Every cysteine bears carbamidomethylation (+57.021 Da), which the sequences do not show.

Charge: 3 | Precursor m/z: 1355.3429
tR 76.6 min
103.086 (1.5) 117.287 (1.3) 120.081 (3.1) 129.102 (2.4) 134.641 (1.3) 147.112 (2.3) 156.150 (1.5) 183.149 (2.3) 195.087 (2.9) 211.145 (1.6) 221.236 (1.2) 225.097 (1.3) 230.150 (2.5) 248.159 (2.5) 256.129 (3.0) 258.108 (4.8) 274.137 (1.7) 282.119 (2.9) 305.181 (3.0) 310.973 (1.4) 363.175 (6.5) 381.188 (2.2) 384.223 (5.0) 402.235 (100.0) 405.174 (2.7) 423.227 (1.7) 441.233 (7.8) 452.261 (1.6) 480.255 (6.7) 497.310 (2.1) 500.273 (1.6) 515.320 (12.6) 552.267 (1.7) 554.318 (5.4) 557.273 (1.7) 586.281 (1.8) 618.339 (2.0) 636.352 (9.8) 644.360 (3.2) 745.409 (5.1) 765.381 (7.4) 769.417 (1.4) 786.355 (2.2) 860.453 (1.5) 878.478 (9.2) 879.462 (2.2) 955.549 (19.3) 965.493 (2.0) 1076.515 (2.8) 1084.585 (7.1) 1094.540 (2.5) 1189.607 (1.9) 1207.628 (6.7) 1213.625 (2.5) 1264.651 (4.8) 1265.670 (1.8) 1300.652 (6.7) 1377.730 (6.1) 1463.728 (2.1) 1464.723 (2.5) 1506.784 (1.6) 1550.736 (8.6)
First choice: GHSVVGVEISELGIQEFFTEQNLSYSEEPITEIPGTK (very high, 99%)
Formula: C181H279N43O63
Intensity explained: 91%
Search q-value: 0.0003
Organism: Homo sapiens
Precursor neutral mass: 4063.007 Da
What each peak is: y1+ (147.11); y2+ (248.16); y3+ (305.18); y4+ (402.24); y5+ (515.32); y6+ (644.36); y7+ (745.41); y9+ (955.55); y10+ (1084.59); y11+ (1213.63); y12+ (1300.65); y13+ (1463.73); y14+ (1550.74); b2+ (195.09); b3+ (282.12); b4+ (381.19); b5+ (480.26); b7+ (636.35); b8+ (765.38); b9+ (878.48); b10+ (965.49); b11+ (1094.54); b12+ (1207.63); b13+ (1264.65); b14+ (1377.73); y1-H2O+ (129.10); y2-H2O+ (230.15); y4-H2O+ (384.22); y5-H2O+ (497.31); b4-H2O+ (363.18); b7-H2O+ (618.34); b9-H2O+ (860.45); b12-H2O+ (1189.61); a5+ (452.26); int. PI-CO (183.15); int. PI (211.15); int. HS (225.10); int. PGT (256.13); int. QE (258.11); int. QEF (405.17); int. EPIT (441.23); int. PITEI (554.32); imm. F (120.08); y13+ iso1 (1464.72)

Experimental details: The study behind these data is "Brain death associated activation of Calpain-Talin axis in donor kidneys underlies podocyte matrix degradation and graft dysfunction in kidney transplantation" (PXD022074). Taxonomy: Homo sapiens. Sample details: run type: fraction series; material: kidney cortex biopsy, pooled; fraction: gel slice 18. Proteolysis: trypsin. Instrument: Q Exactive HF.